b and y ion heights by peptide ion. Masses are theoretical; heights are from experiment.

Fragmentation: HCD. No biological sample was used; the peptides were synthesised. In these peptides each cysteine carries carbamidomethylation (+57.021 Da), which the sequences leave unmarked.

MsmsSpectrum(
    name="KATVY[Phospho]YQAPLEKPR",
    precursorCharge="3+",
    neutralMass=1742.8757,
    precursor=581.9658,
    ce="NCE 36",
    mz_array=[175.119, 200.139, 272.172, 301.187, 321.700, 322.146, 370.227, 400.267, 403.678, 405.745, 467.707, 503.226, 529.309, 642.393, 643.285, 672.815, 739.446, 806.348, 810.483, 934.407, 938.542, 1005.444, 1101.605, 1344.635],
    intensity_array=[4, 4, 12, 2, 4, 3, 39, 26, 1, 5, 2, 1, 33, 27, 30, 1, 100, 18, 22, 12, 4, 8, 3, 1],
    ion=["y1", "b2", "y2", "b3", "y5(2+)", "b5(2+)", "y6(2+)", "y3", "b6(2+)", "y7(2+)", "b7(2+)", "b8(2+)", "y4", "y5", "b5", "b11(2+)", "y6", "b6", "y7", "b7", "y8", "b8", "y9", "y10"]
)

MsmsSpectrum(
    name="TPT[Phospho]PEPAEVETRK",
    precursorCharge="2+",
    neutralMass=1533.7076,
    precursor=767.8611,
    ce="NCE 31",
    mz_array=[147.113, 199.108, 380.122, 404.262, 465.256, 529.777, 533.304, 578.304, 606.217, 632.373, 761.415, 832.452, 929.505, 1058.548, 1155.600],
    intensity_array=[1, 12, 7, 19, 30, 2, 8, 66, 2, 12, 6, 5, 95, 18, 100],
    ion=["y1", "b2", "b3", "y3", "y8(2+)", "y9(2+)", "y4", "y10(2+)", "b5", "y5", "y6", "y7", "y8", "y9", "y10"]
)

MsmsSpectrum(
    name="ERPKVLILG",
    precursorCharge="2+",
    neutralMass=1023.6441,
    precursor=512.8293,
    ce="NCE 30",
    mz_array=[189.123, 286.151, 302.207, 362.229, 418.771, 448.308, 475.313, 511.299, 610.367, 723.451, 836.535],
    intensity_array=[71, 25, 8, 35, 100, 12, 35, 10, 27, 69, 100],
    ion=["y2", "b2", "y3", "b6(2+)", "b7(2+)", "y8(2+)", "b8(2+)", "b4", "b5", "b6", "b7"]
)

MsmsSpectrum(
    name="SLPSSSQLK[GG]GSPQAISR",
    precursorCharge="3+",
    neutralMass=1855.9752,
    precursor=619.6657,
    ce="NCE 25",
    mz_array=[175.119, 201.123, 262.151, 336.195, 375.235, 379.711, 446.272, 529.291, 574.331, 585.833, 671.383, 693.378, 736.894, 758.416, 780.410, 800.415, 815.437, 828.937, 1057.575, 1170.659],
    intensity_array=[2, 15, 4, 16, 1, 2, 5, 7, 2, 5, 26, 4, 5, 6, 9, 2, 20, 100, 4, 1],
    ion=["y1", "b2", "y2", "y6(2+)", "y3", "y7(2+)", "y4", "y9(2+)", "y5", "y10(2+)", "y6", "y12(2+)", "y13(2+)", "y7", "y14(2+)", "b8", "y8", "y15(2+)", "y9", "y10"]
)

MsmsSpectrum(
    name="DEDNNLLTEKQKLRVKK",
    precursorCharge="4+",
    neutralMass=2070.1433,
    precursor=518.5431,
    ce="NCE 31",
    mz_array=[147.113, 245.077, 275.208, 322.234, 360.104, 374.276, 419.938, 450.311, 457.633, 474.147, 514.359, 530.377, 533.342, 571.356, 578.880, 588.190, 609.699, 629.404, 642.353, 643.461, 652.713, 685.946, 701.274, 742.488, 771.556, 799.509, 899.615],
    intensity_array=[25, 67, 3, 1, 8, 3, 18, 5, 16, 3, 13, 3, 17, 27, 12, 8, 100, 74, 3, 4, 4, 79, 4, 24, 3, 19, 3],
    ion=["y1", "b2", "y2", "y5(2+)", "b3", "y3", "y10(3+)", "y7(2+)", "y11(3+)", "b4", "y8(2+)", "y4", "y13(3+)", "y14(3+)", "y9(2+)", "b5", "y15(3+)", "y10(2+)", "b16(3+)", "y5", "y16(3+)", "y11(2+)", "b6", "y12(2+)", "y6", "y13(2+)", "y7"]
)

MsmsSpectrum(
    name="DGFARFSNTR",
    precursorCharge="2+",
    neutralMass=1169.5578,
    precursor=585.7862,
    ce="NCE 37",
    mz_array=[173.056, 175.119, 276.167, 320.124, 390.210, 390.709, 391.161, 426.228, 477.242, 499.762, 528.273, 547.262, 624.310, 781.363, 895.406, 996.453],
    intensity_array=[3, 16, 3, 9, 2, 1, 1, 2, 10, 1, 100, 5, 22, 3, 5, 2],
    ion=["b2", "y1", "y2", "b3", "y3", "y6(2+)", "b4", "y7(2+)", "y4", "y8(2+)", "y9(2+)", "b5", "y5", "b7", "b8", "b9"]
)